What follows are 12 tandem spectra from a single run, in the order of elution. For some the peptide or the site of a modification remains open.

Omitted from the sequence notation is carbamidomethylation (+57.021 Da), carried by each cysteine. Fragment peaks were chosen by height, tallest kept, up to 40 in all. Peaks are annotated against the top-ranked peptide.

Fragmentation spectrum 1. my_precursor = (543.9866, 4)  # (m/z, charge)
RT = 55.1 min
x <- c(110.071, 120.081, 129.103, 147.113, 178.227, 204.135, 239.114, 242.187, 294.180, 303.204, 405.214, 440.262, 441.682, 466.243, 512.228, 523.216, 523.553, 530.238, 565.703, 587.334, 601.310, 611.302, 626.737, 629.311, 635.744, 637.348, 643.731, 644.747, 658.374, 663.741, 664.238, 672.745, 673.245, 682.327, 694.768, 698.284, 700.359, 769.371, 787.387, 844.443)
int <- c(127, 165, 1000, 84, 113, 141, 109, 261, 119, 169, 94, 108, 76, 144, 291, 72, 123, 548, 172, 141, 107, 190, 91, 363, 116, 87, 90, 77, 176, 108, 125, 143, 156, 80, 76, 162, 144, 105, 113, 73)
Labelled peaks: 147.113 (y1) | 204.135 (y2) | 303.204 (y3) | 440.262 (y4) | 587.334 (y5) | 658.374 (y6) | 844.443 (y8) | 466.243 (y9^2) | 239.114 (b2) | 530.238 (b5) | 629.311 (b6) | 787.387 (b8) | 129.103 (y1-18) | 635.744 (y12-17^2) | 512.228 (b5-18) | 611.302 (b6-18) | 682.327 (b7-18) | 769.371 (b8-18) | 601.310 (a6) | 110.071 (imm. H) | 120.081 (imm. F)
Call: HTFSGVASVESSSGEAFHVGK + an iron(III) ion in place of three protons (+52.911 Da) (site open)
Confidence: strong
Next best: nothing close
Neutral mass: 2171.917 Da

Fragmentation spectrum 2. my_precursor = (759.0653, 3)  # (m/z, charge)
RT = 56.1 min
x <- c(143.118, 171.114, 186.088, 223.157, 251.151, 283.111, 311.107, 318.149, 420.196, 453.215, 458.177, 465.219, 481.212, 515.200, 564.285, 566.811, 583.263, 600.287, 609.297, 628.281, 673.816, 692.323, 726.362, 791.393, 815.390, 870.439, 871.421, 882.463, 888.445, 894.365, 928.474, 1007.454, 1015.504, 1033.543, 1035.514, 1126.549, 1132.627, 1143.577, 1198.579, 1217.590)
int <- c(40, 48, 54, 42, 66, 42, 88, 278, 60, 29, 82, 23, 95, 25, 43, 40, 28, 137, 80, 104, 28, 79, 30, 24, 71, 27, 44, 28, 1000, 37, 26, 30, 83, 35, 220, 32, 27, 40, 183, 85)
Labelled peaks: 815.390 (y8) | 928.474 (y9) | 1015.504 (y10) | 1143.577 (y11) | 251.151 (b2) | 1033.543 (b10) | 566.811 (b11^2) | 1126.549 (y11-17) | 223.157 (a2)
Call: HIPVVTQGSNVQSLTQDD(-18.01)GVAK
Confidence: very weak
Next best: HIPVVTQGSNVQSLTQD(-18.01)DGVAK - very weak; HIPVVTQGSNVQSLT(-18.01)QDDGVAK - very weak
These differ only in where the modification sits.
Neutral mass: 2274.174 Da

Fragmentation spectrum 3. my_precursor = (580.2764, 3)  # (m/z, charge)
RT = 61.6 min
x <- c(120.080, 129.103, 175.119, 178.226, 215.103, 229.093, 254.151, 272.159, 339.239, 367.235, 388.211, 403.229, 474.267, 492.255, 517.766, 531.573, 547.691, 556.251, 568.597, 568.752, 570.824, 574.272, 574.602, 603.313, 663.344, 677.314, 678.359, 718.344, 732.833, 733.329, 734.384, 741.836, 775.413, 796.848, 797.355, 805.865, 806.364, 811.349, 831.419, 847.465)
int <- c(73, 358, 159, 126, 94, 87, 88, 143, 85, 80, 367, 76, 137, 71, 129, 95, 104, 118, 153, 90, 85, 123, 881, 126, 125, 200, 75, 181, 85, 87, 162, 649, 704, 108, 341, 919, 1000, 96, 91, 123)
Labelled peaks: 175.119 (y1) | 403.229 (y3) | 474.267 (y4) | 603.313 (y5) | 718.344 (y6) | 831.419 (y7) | 556.251 (y9^2) | 677.314 (y11^2) | 741.836 (y12^2) | 805.865 (y13^2) | 568.752 (b9^2) | 732.833 (y12-18^2) | 733.329 (y12-17^2) | 796.848 (y13-18^2) | 797.355 (y13-17^2) | 120.080 (b2-18^2) | 574.272 (parent-18^3) | 574.602 (parent-17^3) | 806.364 (y13^2 iso1)
Call: KQELEEELDEAVER plus a sodium ion in place of a proton (+21.982 Da), site not determined
Confidence: strong
Next best: nothing close
Neutral mass: 1737.807 Da

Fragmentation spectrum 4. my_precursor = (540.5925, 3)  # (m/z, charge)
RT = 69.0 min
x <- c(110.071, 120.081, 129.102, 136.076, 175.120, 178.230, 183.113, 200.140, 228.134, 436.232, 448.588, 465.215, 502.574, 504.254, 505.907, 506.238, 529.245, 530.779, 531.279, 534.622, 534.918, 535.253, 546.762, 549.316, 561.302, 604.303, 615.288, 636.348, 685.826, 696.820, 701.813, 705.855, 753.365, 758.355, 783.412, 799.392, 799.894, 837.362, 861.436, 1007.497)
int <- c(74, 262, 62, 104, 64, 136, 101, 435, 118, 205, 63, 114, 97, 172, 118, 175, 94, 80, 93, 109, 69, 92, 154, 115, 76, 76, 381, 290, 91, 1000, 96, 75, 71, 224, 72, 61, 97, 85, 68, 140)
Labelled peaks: 175.120 (y1) | 436.232 (y3) | 549.316 (y4) | 636.348 (y5) | 783.412 (y6) | 546.762 (y9^2) | 696.820 (y11^2) | 753.365 (y12^2) | 502.574 (y12^3) | 228.134 (b2) | 615.288 (b5) | 837.362 (b7) | 200.140 (a2) | 534.918 (parent-17^3) | 110.071 (imm. H) | 120.081 (imm. F) | 136.076 (imm. Y) | 535.253 (parent-17^3 iso1)
Call: NLYHSEAFSINFR plus a sodium ion in place of a proton (+21.982 Da), site not determined
Confidence: strong
Next best: nothing close
Neutral mass: 1618.756 Da

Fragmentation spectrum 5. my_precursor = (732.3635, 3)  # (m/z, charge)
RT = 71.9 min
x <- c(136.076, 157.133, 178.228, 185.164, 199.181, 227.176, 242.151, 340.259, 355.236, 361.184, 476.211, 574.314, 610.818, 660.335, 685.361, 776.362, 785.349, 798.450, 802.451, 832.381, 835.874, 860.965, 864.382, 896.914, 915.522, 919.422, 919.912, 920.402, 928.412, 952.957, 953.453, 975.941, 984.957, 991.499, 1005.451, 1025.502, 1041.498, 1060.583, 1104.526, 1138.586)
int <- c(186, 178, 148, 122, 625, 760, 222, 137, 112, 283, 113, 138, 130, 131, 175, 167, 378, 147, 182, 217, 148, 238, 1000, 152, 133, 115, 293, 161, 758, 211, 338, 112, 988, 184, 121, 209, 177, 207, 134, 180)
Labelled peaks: none
Call: no confident match
Neutral mass: 2194.069 Da

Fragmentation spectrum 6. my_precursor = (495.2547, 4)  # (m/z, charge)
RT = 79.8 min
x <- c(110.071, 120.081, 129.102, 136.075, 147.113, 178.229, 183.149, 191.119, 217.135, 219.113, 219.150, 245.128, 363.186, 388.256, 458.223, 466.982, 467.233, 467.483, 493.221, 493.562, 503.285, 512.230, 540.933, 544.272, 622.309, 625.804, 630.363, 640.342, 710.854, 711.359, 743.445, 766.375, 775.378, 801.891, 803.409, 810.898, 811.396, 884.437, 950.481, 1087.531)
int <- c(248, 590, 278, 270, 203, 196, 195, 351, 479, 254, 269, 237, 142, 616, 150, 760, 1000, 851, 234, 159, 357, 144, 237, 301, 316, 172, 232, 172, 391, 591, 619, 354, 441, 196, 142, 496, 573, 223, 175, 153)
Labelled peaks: 147.113 (y1) | 388.256 (y4) | 503.285 (y5) | 640.342 (y6) | 803.409 (y7) | 950.481 (y8) | 1087.531 (y9) | 544.272 (y9^2) | 363.186 (y9^3) | 625.804 (y10^2) | 710.854 (y12^2) | 775.378 (y13^2) | 810.898 (y14^2) | 540.933 (y14^3) | 884.437 (y15^2) | 622.309 (y16^3) | 466.982 (y16^4) | 129.102 (y1-18) | 467.233 (y8-17^2) | 766.375 (y13-18^2) | 801.891 (y14-18^2) | 183.149 (a2) | 191.119 (int(FA-28)) | 217.135 (int(PF-28)) | 219.113 (int(FA)) | 245.128 (int(PF)) | 110.071 (imm. H) | 120.081 (imm. F) | 136.075 (imm. Y) | 711.359 (y12^2 iso1) | 811.396 (y14^2 iso1)
Call: LPFAEGLYHFYHN(+0.98)GLAK
Confidence: very strong
Next best: nothing close
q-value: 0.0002 | Neutral mass: 1976.990 Da | Residues whose order the peaks leave open: G6-L7, G14-A16

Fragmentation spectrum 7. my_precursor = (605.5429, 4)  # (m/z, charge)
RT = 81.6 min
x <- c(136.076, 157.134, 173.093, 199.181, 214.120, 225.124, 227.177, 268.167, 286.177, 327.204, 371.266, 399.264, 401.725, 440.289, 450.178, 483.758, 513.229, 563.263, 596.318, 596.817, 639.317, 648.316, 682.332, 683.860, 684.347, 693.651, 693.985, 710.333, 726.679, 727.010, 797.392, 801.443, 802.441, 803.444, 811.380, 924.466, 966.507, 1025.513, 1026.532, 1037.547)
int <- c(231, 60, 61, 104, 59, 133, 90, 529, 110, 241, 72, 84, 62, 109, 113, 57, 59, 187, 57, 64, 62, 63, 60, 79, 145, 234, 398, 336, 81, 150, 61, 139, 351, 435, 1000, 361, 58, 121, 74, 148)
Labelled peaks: none
Call: no peptide assigned
Neutral mass: 2418.142 Da

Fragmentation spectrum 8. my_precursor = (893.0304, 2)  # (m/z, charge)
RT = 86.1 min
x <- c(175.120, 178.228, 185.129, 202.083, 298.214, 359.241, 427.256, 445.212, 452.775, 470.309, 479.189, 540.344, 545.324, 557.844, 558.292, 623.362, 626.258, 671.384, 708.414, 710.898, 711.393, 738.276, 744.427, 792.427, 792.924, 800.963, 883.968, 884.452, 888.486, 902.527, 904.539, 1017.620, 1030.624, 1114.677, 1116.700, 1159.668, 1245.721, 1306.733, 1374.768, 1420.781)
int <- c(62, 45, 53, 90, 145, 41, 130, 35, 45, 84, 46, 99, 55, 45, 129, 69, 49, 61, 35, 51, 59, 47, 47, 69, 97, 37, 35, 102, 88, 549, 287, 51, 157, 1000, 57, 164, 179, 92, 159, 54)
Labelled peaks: 175.120 (y1) | 470.309 (y4) | 708.414 (y6) | 904.539 (y8) | 452.775 (y8^2) | 1017.620 (y9) | 1114.677 (y10) | 557.844 (y10^2) | 1245.721 (y11) | 623.362 (y11^2) | 1374.768 (y12) | 744.427 (y13^2) | 800.963 (y14^2) | 185.129 (b2) | 298.214 (b3) | 540.344 (b5) | 671.384 (b6) | 427.256 (int(ALLE))
Call: IALLEMPLPVTHPVVR
Confidence: very strong
Next best: nothing close
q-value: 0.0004 | Neutral mass: 1784.046 Da | Residues whose order the peaks leave open: I1-A2, P9-V10, T11-H12, P13-V15

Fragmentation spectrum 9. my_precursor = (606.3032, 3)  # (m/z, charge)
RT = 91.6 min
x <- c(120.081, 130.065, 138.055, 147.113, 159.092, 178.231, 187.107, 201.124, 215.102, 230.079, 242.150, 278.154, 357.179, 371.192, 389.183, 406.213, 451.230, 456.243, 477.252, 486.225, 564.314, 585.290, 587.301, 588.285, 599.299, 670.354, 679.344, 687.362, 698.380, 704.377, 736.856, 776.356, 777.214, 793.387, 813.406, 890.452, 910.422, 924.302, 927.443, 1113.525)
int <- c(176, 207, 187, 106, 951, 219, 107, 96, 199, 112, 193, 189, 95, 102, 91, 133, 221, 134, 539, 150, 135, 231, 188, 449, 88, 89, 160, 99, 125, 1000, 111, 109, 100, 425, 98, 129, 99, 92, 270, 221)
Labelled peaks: 147.113 (y1) | 278.154 (y2) | 406.213 (y3) | 477.252 (y4) | 704.377 (y6) | 890.452 (y7) | 215.102 (b2) | 456.243 (b4) | 585.290 (b5) | 698.380 (b6) | 813.406 (b7) | 927.443 (b8) | 1113.525 (b9) | 389.183 (y3-17) | 588.285 (y5-17) | 736.856 (y12-17^2) | 793.387 (y13-17^2) | 910.422 (b8-17) | 187.107 (a2) | 230.079 (int(N(+0.98)N)) | 242.150 (int(LQ)) | 357.179 (int(DLQ)) | 371.192 (int(LQE)) | 159.092 (imm. W)
Call: VDLQEIN(+0.98)NWVQAQMK
Confidence: moderate
Next best: VDLQEINN(+0.98)WVQAQMK - very weak
These differ only in where the modification sits.
Neutral mass: 1815.888 Da

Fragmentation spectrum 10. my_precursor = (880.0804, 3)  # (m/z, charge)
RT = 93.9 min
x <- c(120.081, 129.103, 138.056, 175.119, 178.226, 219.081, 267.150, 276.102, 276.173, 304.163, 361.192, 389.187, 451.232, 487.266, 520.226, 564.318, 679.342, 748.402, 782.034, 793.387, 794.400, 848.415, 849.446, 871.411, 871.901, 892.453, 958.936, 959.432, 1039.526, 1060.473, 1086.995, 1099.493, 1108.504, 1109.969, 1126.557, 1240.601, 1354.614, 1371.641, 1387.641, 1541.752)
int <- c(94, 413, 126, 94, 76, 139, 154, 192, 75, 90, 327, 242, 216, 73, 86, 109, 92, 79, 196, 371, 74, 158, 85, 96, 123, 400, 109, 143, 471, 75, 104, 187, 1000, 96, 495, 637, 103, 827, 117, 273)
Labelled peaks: 175.119 (y1) | 1541.752 (y12) | 958.936 (y15^2) | 304.163 (b5^2) | 120.081 (imm. F) | 959.432 (y15^2 iso1)
Call: VLHQEDMEDFARRCALAEEYR
Confidence: very weak
Next best: nothing close
Neutral mass: 2637.219 Da

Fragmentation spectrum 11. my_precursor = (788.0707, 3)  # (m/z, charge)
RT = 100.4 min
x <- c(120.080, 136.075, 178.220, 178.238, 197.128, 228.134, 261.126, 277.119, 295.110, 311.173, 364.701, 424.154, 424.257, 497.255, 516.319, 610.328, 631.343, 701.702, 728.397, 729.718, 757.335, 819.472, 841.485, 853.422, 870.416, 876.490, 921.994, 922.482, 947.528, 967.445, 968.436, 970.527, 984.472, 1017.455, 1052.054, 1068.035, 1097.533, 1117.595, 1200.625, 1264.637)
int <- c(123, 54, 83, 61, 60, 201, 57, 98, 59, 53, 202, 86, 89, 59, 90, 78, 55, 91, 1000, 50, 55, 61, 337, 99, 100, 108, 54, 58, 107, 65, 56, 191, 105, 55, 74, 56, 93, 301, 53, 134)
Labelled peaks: 516.319 (y4) | 631.343 (y5) | 728.397 (y6) | 364.701 (y6^2) | 841.485 (y7) | 970.527 (y8) | 1117.595 (y9) | 1264.637 (y10) | 228.134 (b2) | 424.257 (b4) | 610.328 (b5) | 853.422 (b7) | 984.472 (b8) | 1097.533 (b9) | 1200.625 (y10-64) | 967.445 (b8-17) | 197.128 (int(PV)) | 261.126 (int(IM(+15.99))) | 277.119 (int(FE)) | 295.110 (int(M(+15.99)F)) | 311.173 (int(NPV)) | 424.154 (int(M(+15.99)FE)) | 497.255 (int(NPVW)) | 757.335 (int(PVWNEM)) | 120.080 (imm. F)
Call: INPVWNEMIM(+15.99)FELPDDLLR isolated at M+1
Confidence: strong
Next best: nothing close
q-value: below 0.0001 | Neutral mass: 2361.190 Da (M+1 peak) | Residues whose order the peaks leave open: I1-N2, P3-V4, N6-E7, D16-R19

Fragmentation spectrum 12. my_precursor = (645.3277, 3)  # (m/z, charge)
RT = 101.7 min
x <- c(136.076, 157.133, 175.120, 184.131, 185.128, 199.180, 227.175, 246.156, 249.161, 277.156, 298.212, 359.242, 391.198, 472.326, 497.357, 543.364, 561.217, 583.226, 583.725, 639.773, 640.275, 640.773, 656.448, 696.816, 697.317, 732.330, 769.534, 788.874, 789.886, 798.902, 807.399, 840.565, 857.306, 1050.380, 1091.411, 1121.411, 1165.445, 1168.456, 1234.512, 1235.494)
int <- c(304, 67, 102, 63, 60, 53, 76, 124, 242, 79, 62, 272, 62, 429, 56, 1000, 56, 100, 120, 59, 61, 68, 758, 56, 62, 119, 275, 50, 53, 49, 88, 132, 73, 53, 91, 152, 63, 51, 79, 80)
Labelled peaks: 175.120 (y1) | 246.156 (y2) | 359.242 (y3) | 472.326 (y4) | 543.364 (y5) | 656.448 (y6) | 769.534 (y7) | 840.565 (y8) | 277.156 (b2) | 391.198 (b3) | 1165.445 (b10) | 249.161 (a2) | 157.133 (int(AL-28)) | 185.128 (int(AL)) | 199.180 (int(LL-28)) | 227.175 (int(LL)) | 298.212 (int(ALL)) | 136.076 (imm. Y)
Call: LYNVEATSYALLALLAR + an iron(III) ion in place of three protons (+52.911 Da) (site open)
Confidence: strong
Next best: nothing close
Neutral mass: 1932.961 Da

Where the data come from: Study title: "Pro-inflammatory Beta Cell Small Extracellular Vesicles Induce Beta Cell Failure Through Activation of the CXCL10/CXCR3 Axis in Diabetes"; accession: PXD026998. Sample source (organism): Mus musculus. Conditions of this sample: strain: MIN6; material: small extracellular vesicles from beta cells. The digesting enzyme was trypsin. Instrument and fragmentation method: Orbitrap Fusion Lumos, HCD.